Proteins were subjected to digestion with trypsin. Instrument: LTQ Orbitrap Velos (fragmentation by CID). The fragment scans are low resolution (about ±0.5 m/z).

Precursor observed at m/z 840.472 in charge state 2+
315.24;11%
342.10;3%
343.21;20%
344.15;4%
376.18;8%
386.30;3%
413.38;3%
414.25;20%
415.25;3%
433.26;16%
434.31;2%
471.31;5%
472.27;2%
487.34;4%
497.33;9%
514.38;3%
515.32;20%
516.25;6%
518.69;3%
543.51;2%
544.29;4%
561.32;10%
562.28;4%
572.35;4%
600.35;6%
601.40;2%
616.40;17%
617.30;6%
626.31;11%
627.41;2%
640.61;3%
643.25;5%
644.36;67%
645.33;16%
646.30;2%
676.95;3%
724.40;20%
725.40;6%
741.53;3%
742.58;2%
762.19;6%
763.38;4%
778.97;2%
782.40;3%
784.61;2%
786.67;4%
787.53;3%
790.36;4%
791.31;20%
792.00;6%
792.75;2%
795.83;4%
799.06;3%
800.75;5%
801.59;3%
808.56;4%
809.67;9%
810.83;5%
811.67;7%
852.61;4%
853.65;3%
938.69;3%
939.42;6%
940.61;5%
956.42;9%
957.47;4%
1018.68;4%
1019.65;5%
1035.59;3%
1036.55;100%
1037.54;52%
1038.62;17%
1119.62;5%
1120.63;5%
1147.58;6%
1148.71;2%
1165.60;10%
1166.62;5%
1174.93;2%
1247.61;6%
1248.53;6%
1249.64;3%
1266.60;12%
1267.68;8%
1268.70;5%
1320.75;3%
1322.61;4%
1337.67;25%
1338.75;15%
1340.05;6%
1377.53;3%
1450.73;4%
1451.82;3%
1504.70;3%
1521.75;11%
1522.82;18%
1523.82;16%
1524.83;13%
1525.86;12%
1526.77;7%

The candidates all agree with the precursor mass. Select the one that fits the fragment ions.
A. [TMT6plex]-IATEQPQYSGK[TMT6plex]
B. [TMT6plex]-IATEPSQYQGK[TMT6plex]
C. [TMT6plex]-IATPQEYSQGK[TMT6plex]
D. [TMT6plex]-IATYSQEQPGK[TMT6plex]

Answer: B ([TMT6plex]-IATEPSQYQGK[TMT6plex]). Series b and y, matched ions: 13 for A, 19 for B, 13 for C and 10 for D.

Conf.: 0.99
Peak annotations:
a1 315.24
b1 343.21
y1 376.18
a2 386.30
b2 414.25
y2 433.26
y2 isotope 434.31
a3 487.34
b3-H2O 497.33
b3 515.32
b3 isotope 516.25
y3-NH3 544.29
y3 561.32
y3 isotope 562.28
a4 616.40
b4-H2O 626.31
b4-H2O isotope 627.41
b4 644.36
b4 isotope 645.33
y4 724.40
y4 isotope 725.40
b5 741.53
b7 956.42
b7 isotope 957.47
y7 1036.55
y7 isotope 1037.54
b8 1119.62
y8-H2O 1147.58
y8-H2O isotope 1148.71
y8 1165.60
y8 isotope 1166.62
b9 1247.61
y9-H2O 1248.53
y9 1266.60
y9 isotope 1267.68
y10 1337.67
y10 isotope 1338.75